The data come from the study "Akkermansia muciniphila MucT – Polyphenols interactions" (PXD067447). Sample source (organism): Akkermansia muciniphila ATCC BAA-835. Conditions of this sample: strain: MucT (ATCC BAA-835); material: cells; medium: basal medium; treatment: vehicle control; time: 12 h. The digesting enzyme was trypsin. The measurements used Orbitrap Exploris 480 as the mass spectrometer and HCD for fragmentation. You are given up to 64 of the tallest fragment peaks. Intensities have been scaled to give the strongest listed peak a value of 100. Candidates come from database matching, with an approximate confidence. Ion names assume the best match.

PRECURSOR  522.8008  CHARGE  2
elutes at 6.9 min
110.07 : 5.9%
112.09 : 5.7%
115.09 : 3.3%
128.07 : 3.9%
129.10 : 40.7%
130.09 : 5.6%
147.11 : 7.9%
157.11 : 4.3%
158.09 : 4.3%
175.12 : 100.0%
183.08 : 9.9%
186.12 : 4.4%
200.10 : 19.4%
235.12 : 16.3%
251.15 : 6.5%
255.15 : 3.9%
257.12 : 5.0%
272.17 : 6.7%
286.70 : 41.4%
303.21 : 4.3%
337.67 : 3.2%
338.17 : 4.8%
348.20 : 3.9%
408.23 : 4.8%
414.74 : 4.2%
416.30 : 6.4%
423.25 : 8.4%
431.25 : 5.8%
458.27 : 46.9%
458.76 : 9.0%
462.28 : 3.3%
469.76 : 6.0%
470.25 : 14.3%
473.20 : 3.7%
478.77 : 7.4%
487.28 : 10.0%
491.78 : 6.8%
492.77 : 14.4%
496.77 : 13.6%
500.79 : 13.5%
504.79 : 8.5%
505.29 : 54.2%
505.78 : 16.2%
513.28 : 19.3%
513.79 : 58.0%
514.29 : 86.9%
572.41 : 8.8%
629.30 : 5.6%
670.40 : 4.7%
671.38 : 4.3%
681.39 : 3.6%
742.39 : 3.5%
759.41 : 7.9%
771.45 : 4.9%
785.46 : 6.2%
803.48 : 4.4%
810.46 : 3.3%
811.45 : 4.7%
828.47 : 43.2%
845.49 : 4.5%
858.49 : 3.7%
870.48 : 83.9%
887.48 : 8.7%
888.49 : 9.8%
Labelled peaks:
m/z 112.09: imm. R-NH3
m/z 157.11: y(1)-H2O
m/z 158.09: y(1)-NH3
m/z 175.12: y(1)
m/z 183.08: b(2)-NH3
m/z 200.10: b(2)
m/z 257.12: b(3)
m/z 286.70: y(4)^2+
m/z 303.21: y(2)
m/z 414.74: y(7)-NH3^2+
m/z 416.30: y(3)
m/z 423.25: y(7)^2+
m/z 473.20: b(5)
m/z 478.77: y(8)-NH3^2+
m/z 487.28: y(8)^2+
m/z 514.29: p-NH3^2+
m/z 629.30: b(6)
m/z 670.40: y(5)-NH3
m/z 742.39: b(7)
m/z 771.45: y(6)-NH3
m/z 828.47: y(7)-NH3
m/z 845.49: y(7)
m/z 870.48: b(8)
Matches:
1) AQGTDRLKR (firm, 99%)
Error: +3.3 ppm; Matched intensity: 50%; Backbone bonds with an ion: 7 of 8; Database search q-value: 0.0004; Protein: Uncharacterized protein (Amuc_2112, B2UPP3); Position in protein: 832-840